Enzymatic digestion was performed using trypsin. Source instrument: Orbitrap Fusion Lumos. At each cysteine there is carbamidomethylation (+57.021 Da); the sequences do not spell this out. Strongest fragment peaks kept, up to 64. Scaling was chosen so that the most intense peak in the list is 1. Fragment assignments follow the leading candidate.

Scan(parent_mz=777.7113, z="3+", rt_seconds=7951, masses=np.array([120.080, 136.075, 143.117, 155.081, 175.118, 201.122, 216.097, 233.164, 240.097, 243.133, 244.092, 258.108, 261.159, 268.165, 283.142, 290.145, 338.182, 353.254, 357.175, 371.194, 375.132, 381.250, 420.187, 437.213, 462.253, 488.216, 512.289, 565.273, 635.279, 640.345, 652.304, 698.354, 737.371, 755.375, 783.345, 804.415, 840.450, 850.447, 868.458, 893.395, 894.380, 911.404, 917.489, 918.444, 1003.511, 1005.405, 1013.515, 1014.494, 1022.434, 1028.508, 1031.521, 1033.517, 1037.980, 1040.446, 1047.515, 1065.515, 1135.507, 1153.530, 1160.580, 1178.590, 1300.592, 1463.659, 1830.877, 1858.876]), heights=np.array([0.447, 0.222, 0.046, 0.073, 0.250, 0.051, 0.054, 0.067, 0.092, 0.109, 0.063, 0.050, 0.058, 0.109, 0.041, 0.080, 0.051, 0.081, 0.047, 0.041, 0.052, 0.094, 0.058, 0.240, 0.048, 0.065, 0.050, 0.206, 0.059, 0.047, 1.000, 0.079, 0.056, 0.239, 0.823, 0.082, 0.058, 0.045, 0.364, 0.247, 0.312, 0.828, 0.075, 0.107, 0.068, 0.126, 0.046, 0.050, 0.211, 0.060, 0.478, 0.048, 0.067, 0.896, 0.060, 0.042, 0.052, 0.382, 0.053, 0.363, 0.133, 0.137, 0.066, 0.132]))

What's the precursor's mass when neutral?
It is 2330.112 Da, since (m/z − 1.00728) × 3 gives that value.

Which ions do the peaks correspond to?
120.080 [imm F] | 136.075 [imm Y] | 155.081 [b_2] | 175.118 [y_1] | 216.097 [int. SQ] | 233.164 [int. FL-CO] | 240.097 [int. EQ-H2O] | 243.133 [int. LE] | 244.092 [int. QD] | 258.108 [int. EQ] | 261.159 [int. FL] | 268.165 [b_3] | 283.142 [y_4 2+] | 290.145 [y_2] | 353.254 [a_4] | 357.175 [int. QDI] | 371.194 [int. LEQ] | 375.132 [int. MQD] | 381.250 [b_4] | 420.187 [y_3-NH3] | 437.213 [y_3] | 488.216 [int. LMQD] | 512.289 [b_5] | 565.273 [y_4] | 635.279 [y_5-NH3] | 640.345 [b_6] | 652.304 [y_5] | 698.354 [int. PLLMQD] | 737.371 [b_7-H2O] | 755.375 [b_7] | 783.345 [y_6] | 850.447 [b_8-H2O] | 868.458 [b_8] | 893.395 [y_7-H2O] | 894.380 [y_7-NH3] | 911.404 [y_7] | 1013.515 [b_9-H2O] | 1014.494 [b_9-NH3] | 1022.434 [y_8-H2O] | 1031.521 [b_9] | 1040.446 [y_8] | 1153.530 [y_9] | 1160.580 [b_10-H2O] | 1178.590 [b_10] | 1300.592 [y_10] | 1463.659 [y_11]

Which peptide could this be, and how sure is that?
GPLLMQDIYFLEQMSQFDR (99%)